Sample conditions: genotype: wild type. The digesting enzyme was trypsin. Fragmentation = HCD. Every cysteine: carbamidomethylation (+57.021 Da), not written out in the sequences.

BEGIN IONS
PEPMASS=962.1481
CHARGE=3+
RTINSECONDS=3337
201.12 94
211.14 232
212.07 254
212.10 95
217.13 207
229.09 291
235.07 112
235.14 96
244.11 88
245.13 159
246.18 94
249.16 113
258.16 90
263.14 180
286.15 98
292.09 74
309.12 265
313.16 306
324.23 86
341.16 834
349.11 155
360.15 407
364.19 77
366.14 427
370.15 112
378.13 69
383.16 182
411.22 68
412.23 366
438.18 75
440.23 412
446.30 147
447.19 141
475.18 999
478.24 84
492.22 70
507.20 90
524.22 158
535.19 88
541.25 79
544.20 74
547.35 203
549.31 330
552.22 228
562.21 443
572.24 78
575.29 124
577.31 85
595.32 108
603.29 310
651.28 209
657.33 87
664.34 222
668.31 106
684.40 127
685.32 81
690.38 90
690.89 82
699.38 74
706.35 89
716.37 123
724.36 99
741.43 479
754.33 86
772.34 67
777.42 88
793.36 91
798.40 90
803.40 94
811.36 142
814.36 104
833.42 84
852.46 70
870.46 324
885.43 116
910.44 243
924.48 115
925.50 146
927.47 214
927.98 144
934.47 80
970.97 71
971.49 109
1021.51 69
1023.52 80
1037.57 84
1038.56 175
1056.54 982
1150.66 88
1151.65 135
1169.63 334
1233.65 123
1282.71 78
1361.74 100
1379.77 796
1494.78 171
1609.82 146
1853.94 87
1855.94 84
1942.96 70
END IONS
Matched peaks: y2 +VK at 246.18 | y4 +SL at 446.30 | y5 +T at 547.35 | y6 +H at 684.40 | y7 +G at 741.43 | y8 +E at 870.46 | y9 +W at 1056.54 | y10 +I at 1169.63 | y11 +L at 1282.71 | y12 +P at 1379.77 | y12^2 at 690.38 | y13 +D at 1494.78 | y14 +D at 1609.82 | y16 +PF at 1853.94 | y16^2 at 927.47 | y17^2 +S at 970.97 | b2 +NN at 229.09 | b4 +PG at 383.16 | b6 +WV at 668.31 | y8-H2O at 852.46 | y12-H2O at 1361.74 | b2-NH3 at 212.07 | b3-NH3 at 309.12 | b4-NH3 at 366.14 | b5-NH3 at 552.22 | b6-NH3 at 651.28 | b7-NH3 at 814.36 | int. PLI at 324.23 | int. PGW at 341.16 | int. PFD at 360.15 | int. YIS at 364.19 | int. FDD at 378.13 | int. PGWV at 440.23 | int. SPFD at 447.19 | int. PFDD at 475.18 | int. PFDDP at 572.24 | int. PGWVY at 603.29 | int. PFDDPL at 685.32 | int. PGWVYI at 716.37
Ranking: {"NNPGWVYISPFDDPLIWEGHTSLVK": "firm"}
Modifications: none; Elemental formula: C136H194N32O38; Precursor error: -0.2 ppm; Backbone bonds with an ion: 17 of 24; Neutral mass: 2883.422 Da; Order taken from the database: P3-G4, W5-V6, Y7-I8, P10-F11, S22-L23, V24-K25